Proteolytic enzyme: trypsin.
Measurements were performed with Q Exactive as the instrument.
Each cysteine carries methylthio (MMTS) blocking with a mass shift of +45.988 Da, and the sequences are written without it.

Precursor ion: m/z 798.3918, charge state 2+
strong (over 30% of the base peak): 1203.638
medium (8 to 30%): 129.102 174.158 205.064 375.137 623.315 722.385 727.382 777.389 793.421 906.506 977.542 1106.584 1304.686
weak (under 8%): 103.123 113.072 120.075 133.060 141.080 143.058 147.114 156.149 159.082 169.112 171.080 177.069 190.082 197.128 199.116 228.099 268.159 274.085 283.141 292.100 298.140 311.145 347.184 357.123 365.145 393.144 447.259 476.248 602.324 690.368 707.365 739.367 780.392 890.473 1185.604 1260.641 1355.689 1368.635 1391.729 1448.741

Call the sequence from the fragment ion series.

The 2+ precursor at m/z 798.3918 corresponds to a neutral mass of 1594.769 Da.

The y ions, taken from the C-terminus, build up from water plus a proton (19.018):
y? 476.248: +457.230 = a gap that this step does not resolve
y? 623.315: +147.067 = F
y? 722.385: +99.070 = V
y? 793.421: +71.036 = A
y? 906.506: +113.085 = L/I
y? 977.542: +71.036 = A
y? 1106.584: +129.042 = E
y? 1203.638: +97.054 = P
y? 1304.686: +101.048 = T
y? 1391.729: +87.043 = S
y? 1448.741: +57.012 = G
Step from the last y ion to MH+: 147.04 = M(+15.99)

Take a proton (1.007) as the start and read the b series from the N-terminus:
b2 205.064: +204.057 = tentatively G + M(+15.99), order unknown
b3 292.100: +87.036 = S
b4 393.144: +101.044 = T

Sequence with mass gaps: M[Oxidation]GSTPEALAVF<gap 457.230>. L stands for leucine or isoleucine, which have the same mass.

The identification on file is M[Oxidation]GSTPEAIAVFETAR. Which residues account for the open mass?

ETAR weighs 457.228, for the gap of 457.230.
The peptide's calculated mass is 1594.766 Da.

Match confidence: very high
Ion assignments: 476.248 y4, 623.315 y5, 722.385 y6, 793.421 y7, 906.506 y8, 977.542 y9, 1106.584 y10, 1203.638 y11, 602.324 y11++, 1304.686 y12, 1391.729 y13, 1448.741 y14, 205.064 b2, 292.100 b3, 393.144 b4, 228.099 b3-CH4SO, 274.085 b3-H2O, 375.137 b4-H2O, 739.367 b8-CH4SO, 177.069 a2, 298.140 PEA internal